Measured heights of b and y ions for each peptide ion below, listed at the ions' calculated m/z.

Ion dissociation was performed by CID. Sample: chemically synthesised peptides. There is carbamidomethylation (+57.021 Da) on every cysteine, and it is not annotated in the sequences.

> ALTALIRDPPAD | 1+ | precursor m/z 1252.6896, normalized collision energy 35
399.187 / 2 (y4); 470.297 / 2 (b5); 583.381 / 1 (b6); 739.482 / 8 (b7); 783.400 / 2 (y7); 854.509 / 100 (b8); 896.484 / 1 (y8); 1068.568 / 2 (y10);
1119.652 / 14 (b11)

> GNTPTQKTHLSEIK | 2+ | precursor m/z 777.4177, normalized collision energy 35
260.197 / 10 (y2); 273.119 / 5 (b3); 389.239 / 2 (y3); 476.271 / 19 (y4); 483.244 / 2 (b9²⁺); 539.786 / 5 (b10²⁺); 542.311 / 1 (y9²⁺); 583.302 / 8 (b11²⁺);
589.356 / 14 (y5); 592.835 / 5 (y10²⁺); 599.278 / 5 (b6); 641.362 / 100 (y11²⁺); 647.823 / 38 (b12²⁺); 691.886 / 35 (y12²⁺); 704.365 / 36 (b13²⁺); 726.414 / 16 (y6);
727.373 / 7 (b7); 748.907 / 3 (y13²⁺); 827.462 / 34 (y7); 828.421 / 17 (b8); 955.557 / 22 (y8); 965.480 / 13 (b9); 1078.564 / 23 (b10); 1083.616 / 7 (y9);
1165.596 / 7 (b11); 1184.663 / 6 (y10); 1281.716 / 23 (y11); 1294.639 / 24 (b12); 1407.723 / 5 (b13)

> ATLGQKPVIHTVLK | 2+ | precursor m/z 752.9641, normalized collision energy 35
260.197 / 6 (y2); 343.198 / 3 (b4); 359.265 / 5 (y3); 398.240 / 2 (b8²⁺); 405.266 / 1 (y7²⁺); 454.782 / 5 (b9²⁺); 460.313 / 9 (y4); 471.256 / 10 (b5);
523.311 / 8 (b10²⁺); 573.835 / 25 (b11²⁺); 581.869 / 6 (y10²⁺); 597.372 / 15 (y5); 599.351 / 9 (b6); 610.380 / 10 (y11²⁺); 623.369 / 39 (b12²⁺); 666.922 / 23 (y12²⁺);
679.911 / 49 (b13²⁺); 696.404 / 6 (b7); 710.456 / 9 (y6); 717.446 / 10 (y13²⁺); 795.472 / 4 (b8); 809.524 / 2 (y7); 906.577 / 100 (y8); 908.556 / 15 (b9);
1034.672 / 22 (y9); 1045.615 / 11 (b10); 1146.663 / 6 (b11); 1162.731 / 2 (y10); 1219.752 / 8 (y11); 1245.731 / 15 (b12); 1358.815 / 3 (b13)

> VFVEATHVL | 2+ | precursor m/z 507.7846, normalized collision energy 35
231.170 / 3 (y2); 247.144 / 51 (b2); 346.213 / 16 (b3); 368.229 / 9 (y3); 384.716 / 14 (y7²⁺); 392.703 / 4 (b7²⁺); 442.237 / 15 (b8²⁺); 458.250 / 5 (y8²⁺);
469.277 / 14 (y4); 475.255 / 11 (b4); 540.314 / 19 (y5); 546.292 / 7 (b5); 647.340 / 5 (b6); 669.357 / 43 (y6); 768.425 / 100 (y7); 784.399 / 11 (b7);
883.467 / 11 (b8); 915.493 / 4 (y8)

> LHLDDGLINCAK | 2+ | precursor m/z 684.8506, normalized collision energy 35
251.150 / 32 (b2); 364.234 / 19 (b3); 378.181 / 3 (y3); 479.261 / 8 (b4); 492.223 / 16 (y4); 559.779 / 1 (y10²⁺); 576.279 / 2 (b10²⁺); 594.288 / 17 (b5);
605.308 / 13 (y5); 611.798 / 2 (b11²⁺); 628.309 / 47 (y11²⁺); 651.310 / 3 (b6); 718.392 / 4 (y6); 764.394 / 11 (b7); 775.413 / 30 (y7); 877.478 / 16 (b8);
890.440 / 16 (y8); 991.521 / 4 (b9); 1005.467 / 48 (y9); 1118.551 / 100 (y10); 1151.551 / 2 (b10); 1222.589 / 4 (b11)

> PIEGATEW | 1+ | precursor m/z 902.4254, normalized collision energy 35
334.140 / 1 (y2); 340.187 / 14 (b3); 397.208 / 6 (b4); 435.187 / 2 (y3); 468.245 / 27 (b5); 506.225 / 1 (y4); 563.246 / 4 (y5); 569.293 / 21 (b6);
692.289 / 20 (y6); 698.336 / 100 (b7); 805.373 / 2 (y7)

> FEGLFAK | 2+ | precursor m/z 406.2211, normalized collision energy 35
218.150 / 1 (y2); 277.118 / 43 (b2); 334.140 / 2 (b3); 365.218 / 4 (y3); 447.224 / 1 (b4); 478.302 / 1 (y4); 535.324 / 100 (y5); 664.366 / 10 (y6);
665.329 / 4 (b6)